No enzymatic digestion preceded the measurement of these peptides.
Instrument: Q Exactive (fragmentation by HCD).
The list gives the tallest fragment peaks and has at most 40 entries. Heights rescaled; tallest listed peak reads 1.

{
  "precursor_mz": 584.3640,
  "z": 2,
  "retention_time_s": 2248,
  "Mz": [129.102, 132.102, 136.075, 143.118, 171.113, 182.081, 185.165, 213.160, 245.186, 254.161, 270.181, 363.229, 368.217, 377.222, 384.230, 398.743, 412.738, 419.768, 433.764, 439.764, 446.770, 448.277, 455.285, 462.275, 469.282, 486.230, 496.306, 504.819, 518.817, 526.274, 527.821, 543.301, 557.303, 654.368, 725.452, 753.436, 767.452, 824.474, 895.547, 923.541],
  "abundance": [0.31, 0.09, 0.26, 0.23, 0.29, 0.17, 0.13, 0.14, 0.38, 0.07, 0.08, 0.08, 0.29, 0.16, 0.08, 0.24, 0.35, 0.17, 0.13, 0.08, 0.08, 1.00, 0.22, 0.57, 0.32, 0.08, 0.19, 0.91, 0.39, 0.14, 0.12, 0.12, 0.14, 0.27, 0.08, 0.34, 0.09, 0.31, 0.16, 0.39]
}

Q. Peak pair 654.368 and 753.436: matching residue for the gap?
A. Gap 99.068: valine (V), residue mass 99.068.

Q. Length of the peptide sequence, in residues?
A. 11 residues long.

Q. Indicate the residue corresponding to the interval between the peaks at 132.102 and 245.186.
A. Taking the difference yields 113.084, in agreement with leucine or isoleucine (L/I), residue mass 113.084.

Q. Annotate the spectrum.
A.
132.10  y(1)
245.19  y(2)
254.16  b(2)
526.27  b(5)
654.37  b(6)
753.44  b(7)
377.22  b(7)++
824.47  b(8)
412.74  b(8)++
923.54  b(9)
462.28  b(9)++
518.82  b(10)++
368.22  b(7)-H2O++
895.55  a(9)
270.18  int. VAV

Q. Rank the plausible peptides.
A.
  RPNGTKVAVLL, probability 0.99

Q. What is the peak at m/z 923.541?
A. mz=923.541; ion=b(9); description=the first 9 residues (RPNGTKVAV), charge 1+

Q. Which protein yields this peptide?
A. Atlastin-2 (ATL2, Q8NHH9), residues 161 to 171.

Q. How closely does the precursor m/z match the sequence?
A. The calculated m/z is 584.3640, so the error is -0.1 ppm.

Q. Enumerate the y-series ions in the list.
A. y1 and y2.